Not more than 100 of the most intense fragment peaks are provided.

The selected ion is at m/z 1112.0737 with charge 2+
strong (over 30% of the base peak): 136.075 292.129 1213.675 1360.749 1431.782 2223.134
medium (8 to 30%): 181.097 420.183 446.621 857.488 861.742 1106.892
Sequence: YQQSGDLAFGTVVSGRPAEIK
Est. probability: 0.90
Mods: none; Theoretical neutral mass: 2222.1331 Da; Mass error: -0.1 ppm; Explained intensity: 81%; Bond coverage: 6 of 20; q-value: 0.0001; Observed mass: 2222.133 Da; Order taken from the database: Y1-Q2, S4-L7, G10-V13, S14-K21
Fragment assignments: imm. Y = 136.075; b2 = 292.129; b3 = 420.183; y8 = 857.488; y12 = 1213.675; y13 = 1360.749; y14 = 1431.782; precursor = 2223.134

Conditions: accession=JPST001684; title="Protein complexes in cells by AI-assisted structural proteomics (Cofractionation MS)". Source species: Bacillus subtilis subsp. subtilis str. 168. Conditions of this sample: strain: 168. Protease used: trypsin. Acquisition was done on Q Exactive.